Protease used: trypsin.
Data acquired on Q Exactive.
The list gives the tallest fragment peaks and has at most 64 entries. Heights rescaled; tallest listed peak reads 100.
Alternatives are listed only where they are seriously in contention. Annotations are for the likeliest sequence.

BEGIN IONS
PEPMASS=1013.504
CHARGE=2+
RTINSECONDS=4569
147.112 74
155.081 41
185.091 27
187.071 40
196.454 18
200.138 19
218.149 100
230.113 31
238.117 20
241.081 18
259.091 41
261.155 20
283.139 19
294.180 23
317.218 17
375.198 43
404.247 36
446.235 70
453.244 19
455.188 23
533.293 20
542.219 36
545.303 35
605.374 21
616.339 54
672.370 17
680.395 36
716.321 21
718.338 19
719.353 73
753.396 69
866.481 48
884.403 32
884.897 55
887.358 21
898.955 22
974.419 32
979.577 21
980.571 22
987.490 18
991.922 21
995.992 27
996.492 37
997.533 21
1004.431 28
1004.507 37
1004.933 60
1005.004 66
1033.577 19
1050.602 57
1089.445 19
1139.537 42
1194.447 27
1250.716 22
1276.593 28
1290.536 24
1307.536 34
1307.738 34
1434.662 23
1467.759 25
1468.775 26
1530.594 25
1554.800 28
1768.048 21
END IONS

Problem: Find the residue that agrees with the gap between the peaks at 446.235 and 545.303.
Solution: The residue matching the gap of 99.068 is valine (V), residue mass 99.068.

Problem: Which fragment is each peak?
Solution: 147.112 [y1], 230.113 [b2], 261.155 [y2], 283.139 [b3-18], 375.198 [y3], 446.235 [y4], 455.188 [b5-17], 542.219 [b6-17], 545.303 [y5], 616.339 [y6], 753.396 [y7], 866.481 [y8], 898.955 [y18^2], 1004.507 [parent-18^2], 1005.004 [parent-18^2 isotope], 1033.577 [y10-17], 1050.602 [y10], 1250.716 [y12], 1307.738 [y13], 1467.759 [y14], 1554.800 [y15]

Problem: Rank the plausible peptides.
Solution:
- QTAGNSC(cam)GTVALLHAVANNK | strong
Another precursor seems to contribute: EEFGEGTHC(cam)FIGEESVAK/2 at m/z 1013.45, with 218.149 [y2], 259.091 [b2], 317.218 [y3], 404.247 [y4], 533.293 [y5], 719.353 [y7], 1139.537 [y10], 1194.447 [b10], 1276.593 [y11], 1307.536 [b11], 1434.662 [y13]